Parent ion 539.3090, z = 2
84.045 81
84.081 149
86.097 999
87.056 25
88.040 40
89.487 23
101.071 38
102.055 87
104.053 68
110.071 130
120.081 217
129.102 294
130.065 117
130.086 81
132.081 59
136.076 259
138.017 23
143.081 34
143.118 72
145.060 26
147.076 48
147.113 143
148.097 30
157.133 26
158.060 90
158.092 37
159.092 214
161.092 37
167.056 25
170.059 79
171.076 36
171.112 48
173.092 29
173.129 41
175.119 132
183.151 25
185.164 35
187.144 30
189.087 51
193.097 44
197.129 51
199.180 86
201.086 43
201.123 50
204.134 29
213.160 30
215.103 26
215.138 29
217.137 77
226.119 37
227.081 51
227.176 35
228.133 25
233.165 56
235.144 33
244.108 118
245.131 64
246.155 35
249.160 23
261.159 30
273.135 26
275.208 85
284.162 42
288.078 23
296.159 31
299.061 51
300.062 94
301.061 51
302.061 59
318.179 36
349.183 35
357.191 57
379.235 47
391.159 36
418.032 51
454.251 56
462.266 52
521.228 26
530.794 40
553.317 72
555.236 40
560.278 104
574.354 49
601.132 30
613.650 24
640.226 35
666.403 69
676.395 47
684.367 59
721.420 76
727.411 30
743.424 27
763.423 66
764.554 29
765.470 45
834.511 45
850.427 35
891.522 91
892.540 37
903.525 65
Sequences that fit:
1. WGLFIADKK (99%)
Molecular formula: C53H80N12O12
Precursor mass error: +1.5 ppm
Explained intensity: 39%
Bond coverage: 6 of 8
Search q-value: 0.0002
Precursor neutral mass: 1076.603 Da
Order not shown by the fragments: I5-D7
Peak labels: L/I immonium at 86.10, y1-H2O at 129.10, F immonium at 120.08, W immonium at 159.09, K-NH3 immonium at 84.08, y1 at 147.11, b2 at 244.11, y8 at 891.52, y2 at 275.21, y1-NH3 at 130.09, y6 at 721.42, b3 at 357.19, y5 at 574.35, y7 at 834.51, precursor-NH3++ at 530.79, D immonium at 88.04, GLF internal at 318.18

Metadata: Sample origin: Arabidopsis thaliana. The study asks which proteins are near the Arabidopsis FRIENDLY (FMT) protein during translation, using TurboID proximity labelling. Seedlings expressing Turbo-FMT or the Turbo-YFP control were labelled with biotin, with or without prior cycloheximide to block translation. Biotinylated proteins were purified and identified by LC-MS/MS. Sample conditions: material: seedlings; time: 8 days growth, 6 h biotin labelling; medium: liquid medium; extract: streptavidin-purified biotinylated proteins, on-bead trypsin digest. Digest: trypsin. Which instrument? Q Exactive Plus.